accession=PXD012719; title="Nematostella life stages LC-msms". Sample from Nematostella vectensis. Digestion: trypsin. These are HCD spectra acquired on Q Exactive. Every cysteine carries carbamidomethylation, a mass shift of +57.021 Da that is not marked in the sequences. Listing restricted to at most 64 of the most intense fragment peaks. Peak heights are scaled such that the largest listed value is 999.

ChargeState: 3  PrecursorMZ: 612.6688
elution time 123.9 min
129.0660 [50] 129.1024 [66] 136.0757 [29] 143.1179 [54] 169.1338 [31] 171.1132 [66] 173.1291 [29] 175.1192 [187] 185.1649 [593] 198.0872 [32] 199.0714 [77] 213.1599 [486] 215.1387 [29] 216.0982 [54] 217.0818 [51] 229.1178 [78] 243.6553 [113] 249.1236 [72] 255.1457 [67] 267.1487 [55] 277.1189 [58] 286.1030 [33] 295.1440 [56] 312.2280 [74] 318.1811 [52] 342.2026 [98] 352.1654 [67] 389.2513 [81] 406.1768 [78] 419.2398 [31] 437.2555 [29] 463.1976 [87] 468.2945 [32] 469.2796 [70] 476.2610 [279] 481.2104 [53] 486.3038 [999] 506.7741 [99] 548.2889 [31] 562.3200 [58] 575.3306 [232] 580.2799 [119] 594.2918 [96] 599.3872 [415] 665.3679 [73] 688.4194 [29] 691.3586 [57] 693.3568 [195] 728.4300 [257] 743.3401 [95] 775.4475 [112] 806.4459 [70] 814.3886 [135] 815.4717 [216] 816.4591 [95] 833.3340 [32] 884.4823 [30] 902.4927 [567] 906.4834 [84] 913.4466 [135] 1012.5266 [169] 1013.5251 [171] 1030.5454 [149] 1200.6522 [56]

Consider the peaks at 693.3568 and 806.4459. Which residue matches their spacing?
For a gap of 113.0891, the match is leucine or isoleucine (L/I), with residue mass 113.0841.

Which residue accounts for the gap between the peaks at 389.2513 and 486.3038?
The gap is 97.0525, which matches proline (P), residue mass 97.0528.

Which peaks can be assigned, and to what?
175.1192 y1+, 389.2513 y3+, 486.3038 y4+, 243.6553 y4++, 599.3872 y5+, 728.4300 y6+, 902.4927 y8+, 1030.5454 y9+, 1200.6522 y11+, 213.1599 b2+, 342.2026 b3+, 693.3568 b6+, 806.4459 b7+, 468.2945 y4-H2O+, 469.2796 y4-NH3+, 884.4823 y8-H2O+, 1013.5251 y9-NH3+, 506.7741 y9-H2O++, 665.3679 y12-H2O++, 185.1649 a2+, 143.1179 GI-CO internal, 171.1132 GI internal, 198.0872 QS-H2O internal, 199.0714 SE-H2O internal, 215.1387 TI internal, 216.0982 QS internal, 217.0818 SE internal, 229.1178 VE internal, 249.1236 EF-CO internal, 267.1487 FF-CO internal, 277.1189 EF internal, 295.1440 FF internal, 318.1811 FGI internal, 352.1654 FFG internal, 481.2104 EFFG internal

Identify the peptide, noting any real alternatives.
1. IVEFFGIQSSELPTIR, confident
Probably co-isolated: VIVVAYANYGR (2+, m/z 612.84): 312.2280 b3+, 580.2799 y5+, 814.3886 y7+, 913.4466 y8+, 1012.5266 y9+